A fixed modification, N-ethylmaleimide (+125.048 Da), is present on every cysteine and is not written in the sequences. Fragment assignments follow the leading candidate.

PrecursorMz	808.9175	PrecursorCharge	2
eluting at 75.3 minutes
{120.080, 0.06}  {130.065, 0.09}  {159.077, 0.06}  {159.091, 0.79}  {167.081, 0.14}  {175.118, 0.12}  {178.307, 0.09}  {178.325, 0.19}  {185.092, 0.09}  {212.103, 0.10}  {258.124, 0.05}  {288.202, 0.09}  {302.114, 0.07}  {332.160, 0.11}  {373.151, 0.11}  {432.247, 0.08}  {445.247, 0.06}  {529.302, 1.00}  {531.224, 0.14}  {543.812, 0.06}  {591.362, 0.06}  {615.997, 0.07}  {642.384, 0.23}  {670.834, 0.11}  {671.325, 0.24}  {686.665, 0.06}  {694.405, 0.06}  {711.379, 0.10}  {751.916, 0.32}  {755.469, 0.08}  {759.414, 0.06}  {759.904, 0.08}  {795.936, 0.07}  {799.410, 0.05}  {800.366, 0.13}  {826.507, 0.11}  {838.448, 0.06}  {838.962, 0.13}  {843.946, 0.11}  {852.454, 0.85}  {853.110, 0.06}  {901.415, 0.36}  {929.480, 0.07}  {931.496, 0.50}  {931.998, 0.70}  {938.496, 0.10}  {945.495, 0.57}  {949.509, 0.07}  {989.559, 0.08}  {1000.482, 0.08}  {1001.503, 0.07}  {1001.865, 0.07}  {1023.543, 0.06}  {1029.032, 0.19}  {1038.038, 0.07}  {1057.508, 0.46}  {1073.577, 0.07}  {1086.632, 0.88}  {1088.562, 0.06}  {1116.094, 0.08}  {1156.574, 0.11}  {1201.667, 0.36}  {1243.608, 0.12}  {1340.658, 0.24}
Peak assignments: y4 (432.25), y5 (529.30), y6 (642.38), y7 (755.47), y8 (826.51), y9 (989.56), y10 (1086.63), y10^2 (543.81), y11 (1201.67), b2 (159.08), b5 (531.22), b10 (1088.56), b3-H2O (212.10), int(PYA) (332.16), int(AWD) (373.15), int(PYAI) (445.25), imm. W (159.09)
First choice: ASAWDPYAILPPSTK - near certain
Chemical formula: C76H113N17O22; Precursor error: -2.6 ppm; Cleavages seen: 9 of 14; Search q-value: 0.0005; Residues the ladder does not order: A1-S2, A3-W4, P12-K15

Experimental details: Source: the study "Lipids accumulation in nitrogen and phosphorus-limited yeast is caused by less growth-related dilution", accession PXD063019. Species listed for the study: Yarrowia lipolytica and Rhodotorula toruloides. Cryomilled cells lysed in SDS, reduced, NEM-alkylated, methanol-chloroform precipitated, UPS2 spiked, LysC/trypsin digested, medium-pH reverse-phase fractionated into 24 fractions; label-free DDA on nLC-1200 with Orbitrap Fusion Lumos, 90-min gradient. Sample conditions: strain: IFO0880; material: cells; method: label-free data-dependent acquisition, Orbitrap Fusion Lumos. Proteolytic enzyme: trypsin. Peptide fragmentation: HCD.